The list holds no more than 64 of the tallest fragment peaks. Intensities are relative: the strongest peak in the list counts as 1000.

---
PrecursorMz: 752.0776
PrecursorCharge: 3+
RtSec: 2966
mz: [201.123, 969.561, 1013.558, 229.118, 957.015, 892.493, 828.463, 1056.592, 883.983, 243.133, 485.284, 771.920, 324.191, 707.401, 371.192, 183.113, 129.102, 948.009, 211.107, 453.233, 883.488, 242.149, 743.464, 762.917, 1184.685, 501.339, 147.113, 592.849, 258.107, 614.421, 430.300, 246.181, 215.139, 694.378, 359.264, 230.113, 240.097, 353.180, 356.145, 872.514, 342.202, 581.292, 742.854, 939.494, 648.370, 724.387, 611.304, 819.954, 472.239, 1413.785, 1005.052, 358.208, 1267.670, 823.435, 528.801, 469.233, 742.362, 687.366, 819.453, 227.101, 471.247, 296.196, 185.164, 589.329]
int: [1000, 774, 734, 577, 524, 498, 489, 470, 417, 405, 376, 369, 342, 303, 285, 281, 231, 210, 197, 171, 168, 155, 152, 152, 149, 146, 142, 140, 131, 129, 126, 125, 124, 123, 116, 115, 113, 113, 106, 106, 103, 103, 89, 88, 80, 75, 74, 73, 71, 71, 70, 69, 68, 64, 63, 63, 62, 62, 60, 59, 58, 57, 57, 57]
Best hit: EVLQ[Deamidated]QLETQKSPEELAALVK 99%
Modified residues: deamidation on Q4; Formula: C99H168N24O35; Theoretical neutral mass: 2253.2104 Da; Mass error: +0.3 ppm; Intensity explained: 89%; Taxon: Homo sapiens
Interpreted peaks: 147.113 y1, 246.181 y2, 359.264 y3, 430.300 y4, 501.339 y5, 614.421 y6, 743.464 y7, 872.514 y8, 969.561 y9, 485.284 y9(2+), 1056.592 y10, 528.801 y10(2+), 1184.685 y11, 592.849 y11(2+), 1413.785 y13, 707.401 y13(2+), 771.920 y14(2+), 828.463 y15(2+), 892.493 y16(2+), 957.015 y17(2+), 1013.558 y18(2+), 229.118 b2, 342.202 b3, 471.247 b4, 129.102 y1-H2O, 762.917 y14-H2O(2+), 819.453 y15-H2O(2+), 819.954 y15-NH3(2+), 883.488 y16-H2O(2+), 883.983 y16-NH3(2+), 948.009 y17-H2O(2+), 211.107 b2-H2O, 324.191 b3-H2O, 453.233 b4-H2O, 581.292 b5-H2O, 694.378 b6-H2O, 201.123 a2, 215.139 internal LQ[Deamidated]-CO, 227.101 internal PE, 230.113 internal TQ, 242.149 internal QL, 243.133 internal LQ[Deamidated], 258.107 internal Q[Deamidated]Q, 356.145 internal PEE, 358.208 internal TQK, 371.192 internal LQ[Deamidated]Q, 472.239 internal QLET, 611.304 internal PEELAA

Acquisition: Organism of origin: Homo sapiens. enzyme=trypsin. The method of fragmentation was HCD.